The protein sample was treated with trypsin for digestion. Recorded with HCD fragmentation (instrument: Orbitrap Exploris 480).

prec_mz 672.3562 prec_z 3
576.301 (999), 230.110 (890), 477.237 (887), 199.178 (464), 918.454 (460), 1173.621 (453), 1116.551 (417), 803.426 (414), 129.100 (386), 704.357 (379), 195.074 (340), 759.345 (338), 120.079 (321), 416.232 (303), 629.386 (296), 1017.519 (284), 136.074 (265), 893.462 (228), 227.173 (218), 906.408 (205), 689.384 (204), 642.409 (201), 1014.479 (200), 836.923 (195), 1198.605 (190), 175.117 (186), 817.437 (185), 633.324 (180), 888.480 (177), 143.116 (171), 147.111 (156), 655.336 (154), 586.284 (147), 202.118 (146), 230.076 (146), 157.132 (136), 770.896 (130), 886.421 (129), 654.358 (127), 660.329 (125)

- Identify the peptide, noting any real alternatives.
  {"TQLDQQKGVVDNLVSNTR": 0.99}

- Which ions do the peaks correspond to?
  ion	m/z
y1	175.12
a2	202.12
DN internal	230.08
b2	230.11
y4	477.24
y5	576.30
y6	689.38
y14-NH3 2+	770.90
y7	803.43
y15 2+	836.92
y16 2+	893.46
y8	918.45
y9	1017.52
y11	1173.62

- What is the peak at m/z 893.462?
  The ion observed at m/z 893.462 is y16 2+. It represents the last 16 residues (LDQQKGVVDNLVSNTR), charge 2+.

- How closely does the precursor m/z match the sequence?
  A theoretical m/z of 672.3554 puts the error at +1.2 ppm.